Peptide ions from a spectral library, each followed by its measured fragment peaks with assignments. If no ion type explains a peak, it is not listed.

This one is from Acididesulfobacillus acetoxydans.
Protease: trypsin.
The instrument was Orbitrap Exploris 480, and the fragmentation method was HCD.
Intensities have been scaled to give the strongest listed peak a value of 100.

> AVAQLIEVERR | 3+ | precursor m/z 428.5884
102.056 (5)[immonium E] 112.088 (2)[immonium R-NH3]
143.119 (43)[a2] 171.114 (14)[b2]
175.120 (11)[y1] 200.104 (11)[AQ internal]
215.138 (3)[IE-CO internal] 242.152 (2)[b3]
243.135 (6)[IE internal] 280.168 (4)[y4^2]
313.188 (4)[AQL internal] 314.196 (4)[y2-NH3]
331.222 (5)[y2] 344.695 (2)[y5^2]
401.235 (5)[y6^2] 457.776 (15)[y7^2]
512.800 (3)[y8-H2O^2] 513.295 (8)[y8-NH3^2]
521.807 (15)[y8^2] 557.325 (100)[y9^2]
606.859 (8)[y10^2] 671.350 (5)[y5-NH3]
688.375 (3)[y5] 784.433 (4)[y6-NH3]
801.455 (2)[y6] 897.521 (4)[y7-NH3]
914.549 (2)[y7]
Assignment confidence: confident, 99%

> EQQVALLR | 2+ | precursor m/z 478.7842
101.072 (26)[immonium Q] 102.056 (21)[a1]
175.120 (28)[y1] 240.099 (42)[b2-H2O]
258.110 (11)[b2] 288.206 (22)[y2]
368.161 (38)[b3-H2O] 401.290 (35)[y3]
472.327 (100)[y4] 571.395 (53)[y5]
682.426 (18)[y6-NH3] 699.455 (79)[y6]
Assignment confidence: confident, 99%

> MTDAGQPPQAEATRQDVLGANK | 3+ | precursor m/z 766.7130
101.072 (2)[immonium Q] 104.053 (8)[immonium M]
129.103 (3)[y1-H2O] 159.077 (1)[DA-CO internal]
186.088 (2)[GQ internal] 187.073 (3)[DA internal]
205.101 (6)[a2] 217.083 (3)[TD internal]
233.096 (6)[b2] 257.126 (3)[AGQ internal]
261.158 (3)[y2] 288.120 (2)[TDA internal]
330.115 (3)[b3-H2O] 345.143 (2)[TDAG internal]
348.124 (10)[b3] 389.218 (5)[y4]
391.168 (2)[a4] 419.160 (6)[b4]
458.175 (1)[b5-H2O] 476.186 (3)[b5]
502.301 (3)[y5] 586.230 (3)[b6-H2O]
587.219 (2)[b6-NH3] 601.371 (3)[y6]
604.242 (5)[b6] 651.338 (1)[y12^2]
750.894 (3)[y14^2] 799.422 (12)[y15^2]
838.951 (4)[y16-H2O^2] 839.439 (10)[y16-NH3^2]
847.950 (100)[y16^2] 903.470 (4)[y17-NH3^2]
931.982 (2)[y18-NH3^2] 940.487 (9)[y18^2]
967.490 (1)[y19-NH3^2] 975.998 (6)[y19^2]
1025.015 (2)[y20-NH3^2] 1033.533 (6)[y20^2]
1034.029 (10)[y20^2 isotope] 1084.037 (2)[y21^2]
1084.560 (4)[y10-NH3] 1372.714 (2)[y13]
Assignment confidence: confident, 99%

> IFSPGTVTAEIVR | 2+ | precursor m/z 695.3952
102.056 (24)[immonium E] 120.081 (100)[immonium F]
175.119 (48)[y1] 233.166 (67)[a2]
261.162 (56)[b2] 512.792 (30)[y10-H2O^2]
521.802 (79)[y10^2] 565.318 (55)[y11^2]
684.366 (79)[b7-H2O] 688.401 (72)[y6]
770.453 (33)[y7-NH3] 787.461 (46)[y7]
888.513 (31)[y8] 945.539 (61)[y9]
1042.592 (100)[y10] 1129.639 (71)[y11]
Assignment confidence: confident, 99%